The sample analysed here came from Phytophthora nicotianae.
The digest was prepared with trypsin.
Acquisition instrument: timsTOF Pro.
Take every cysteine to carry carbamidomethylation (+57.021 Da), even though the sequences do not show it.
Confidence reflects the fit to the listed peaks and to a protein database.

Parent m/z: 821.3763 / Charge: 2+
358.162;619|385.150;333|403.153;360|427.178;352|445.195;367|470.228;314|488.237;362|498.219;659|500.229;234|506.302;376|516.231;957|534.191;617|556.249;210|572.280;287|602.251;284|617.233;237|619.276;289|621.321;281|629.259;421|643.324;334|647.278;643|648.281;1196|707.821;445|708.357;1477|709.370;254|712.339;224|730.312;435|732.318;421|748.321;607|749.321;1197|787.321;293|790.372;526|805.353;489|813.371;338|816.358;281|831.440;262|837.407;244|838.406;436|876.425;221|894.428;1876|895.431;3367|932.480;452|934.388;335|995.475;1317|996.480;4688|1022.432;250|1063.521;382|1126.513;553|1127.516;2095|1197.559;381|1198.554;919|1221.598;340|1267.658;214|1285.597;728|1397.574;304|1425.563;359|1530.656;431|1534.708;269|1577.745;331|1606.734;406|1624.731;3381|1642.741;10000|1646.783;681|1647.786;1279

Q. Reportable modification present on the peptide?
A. Yes, it has oxidation on M13.

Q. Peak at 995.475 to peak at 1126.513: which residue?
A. The match is methionine (M): gap 131.038, residue mass 131.040.

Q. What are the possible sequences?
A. LDESAMTGESDLM[Oxidation]VK (99%)

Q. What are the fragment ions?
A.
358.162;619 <b3>|385.150;333 <unassigned>|403.153;360 <unassigned>|427.178;352 <b4-H2O>|445.195;367 <b4>|470.228;314 <unassigned>|488.237;362 <a5>|498.219;659 <b5-H2O>|500.229;234 <unassigned>|506.302;376 <y4>|516.231;957 <b5>|534.191;617 <unassigned>|556.249;210 <unassigned>|572.280;287 <unassigned>|602.251;284 <unassigned>|617.233;237 <unassigned>|619.276;289 <a6>|621.321;281 <unassigned>|629.259;421 <b6-H2O>|643.324;334 <unassigned>|647.278;643 <b6>|648.281;1196 <unassigned>|707.821;445 <unassigned>|708.357;1477 <y6>|709.370;254 <unassigned>|712.339;224 <unassigned>|730.312;435 <b7-H2O>|732.318;421 <unassigned>|748.321;607 <b7>|749.321;1197 <unassigned>|787.321;293 <unassigned>|790.372;526 <unassigned>|805.353;489 <b8>|813.371;338 <unassigned>|816.358;281 <unassigned>|831.440;262 <unassigned>|837.407;244 <y7>|838.406;436 <unassigned>|876.425;221 <y8-H2O>|894.428;1876 <y8>|895.431;3367 <unassigned>|932.480;452 <unassigned>|934.388;335 <b9>|995.475;1317 <y9>|996.480;4688 <unassigned>|1022.432;250 <unassigned>|1063.521;382 <unassigned>|1126.513;553 <y10>|1127.516;2095 <unassigned>|1197.559;381 <y11>|1198.554;919 <unassigned>|1221.598;340 <unassigned>|1267.658;214 <unassigned>|1285.597;728 <unassigned>|1397.574;304 <unassigned>|1425.563;359 <unassigned>|1530.656;431 <unassigned>|1534.708;269 <unassigned>|1577.745;331 <unassigned>|1606.734;406 <unassigned>|1624.731;3381 <unassigned>|1642.741;10000 <unassigned>|1646.783;681 <unassigned>|1647.786;1279 <unassigned>

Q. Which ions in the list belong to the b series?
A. b3, b4, b5, b6, b7, b8 and b9.

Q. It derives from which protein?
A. Calcium-transporting ATPase (AM587_10007130, A0A0W8DZR8), residues 205 to 219; the same sequence is also encoded elsewhere (other genes: 2).